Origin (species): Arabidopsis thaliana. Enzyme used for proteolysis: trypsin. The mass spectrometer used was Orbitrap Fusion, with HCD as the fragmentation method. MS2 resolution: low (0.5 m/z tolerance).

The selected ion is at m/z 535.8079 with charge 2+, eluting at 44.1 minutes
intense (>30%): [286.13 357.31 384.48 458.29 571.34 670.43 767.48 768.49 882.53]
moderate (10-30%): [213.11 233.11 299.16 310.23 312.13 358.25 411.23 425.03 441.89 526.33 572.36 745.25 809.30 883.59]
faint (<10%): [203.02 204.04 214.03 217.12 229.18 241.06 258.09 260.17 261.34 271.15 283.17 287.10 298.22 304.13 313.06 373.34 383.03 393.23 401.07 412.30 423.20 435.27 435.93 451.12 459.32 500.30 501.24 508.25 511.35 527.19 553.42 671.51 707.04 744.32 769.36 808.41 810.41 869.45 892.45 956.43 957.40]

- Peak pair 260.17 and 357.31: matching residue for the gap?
  A residue mass of 97.05, that of proline (P), matches the observed gap of 97.14.

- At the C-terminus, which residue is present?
  K, lysine.

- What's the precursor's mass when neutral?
  1069.601 Da, i.e. (m/z − 1.00728) × 2.

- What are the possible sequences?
  1. STDPVITPLK (0.99)

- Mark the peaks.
    260.17 y2
  286.13 b3-H2O or y5 2+
  304.13 b3
  357.31 y3
  358.25 y3 isotope
  384.48 y7 2+
  401.07 b4
  441.89 y8 2+
  458.29 y4
  459.32 y4 isotope
  500.30 b5
  553.42 y5-H2O
  571.34 y5
  572.36 y5 isotope
  670.43 y6
  671.51 y6 isotope
  767.48 y7
  768.49 y7 isotope
  882.53 y8
  883.59 y8 isotope